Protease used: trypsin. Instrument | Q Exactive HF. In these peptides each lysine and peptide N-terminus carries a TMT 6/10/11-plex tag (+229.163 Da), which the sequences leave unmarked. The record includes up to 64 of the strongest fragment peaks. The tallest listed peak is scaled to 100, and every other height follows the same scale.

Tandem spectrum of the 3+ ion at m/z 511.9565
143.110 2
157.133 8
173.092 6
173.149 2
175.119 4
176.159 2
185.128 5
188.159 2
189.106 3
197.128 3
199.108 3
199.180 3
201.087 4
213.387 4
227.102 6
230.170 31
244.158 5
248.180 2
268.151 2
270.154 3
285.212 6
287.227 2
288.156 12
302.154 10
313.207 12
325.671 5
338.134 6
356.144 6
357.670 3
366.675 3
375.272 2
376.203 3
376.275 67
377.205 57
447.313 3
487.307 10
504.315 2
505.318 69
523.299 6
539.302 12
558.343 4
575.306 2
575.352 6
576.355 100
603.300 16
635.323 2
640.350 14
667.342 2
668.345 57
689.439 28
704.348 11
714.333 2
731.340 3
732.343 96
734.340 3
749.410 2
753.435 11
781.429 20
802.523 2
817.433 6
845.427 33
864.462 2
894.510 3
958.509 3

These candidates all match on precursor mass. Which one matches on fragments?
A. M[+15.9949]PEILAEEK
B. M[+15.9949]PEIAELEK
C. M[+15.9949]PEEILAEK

The answer is C.

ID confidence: near certain, 99%
Labelled peaks: {"157.133": "int(LA-CO)", "173.092": "int(AE-CO)", "185.128": "int(LA)", "199.108": "int(PE-CO)", "201.087": "int(AE)", "227.102": "int(PE)", "230.170": "tag ion", "244.158": "y2-H2O^2+", "338.134": "int(PEE-H2O)", "356.144": "int(PEE)", "376.275": "y1", "377.205": "b1", "487.307": "y2-H2O", "505.318": "y2", "539.302": "b3-CH4SO", "558.343": "y3-H2O", "575.306": "a3", "576.355": "y3", "603.300": "b3", "668.345": "b4-CH4SO", "689.439": "y4", "704.348": "a4", "714.333": "b4-H2O", "732.343": "b4", "781.429": "b5-CH4SO", "802.523": "y5", "817.433": "a5", "845.427": "b5", "894.510": "b6-CH4SO", "958.509": "b6"}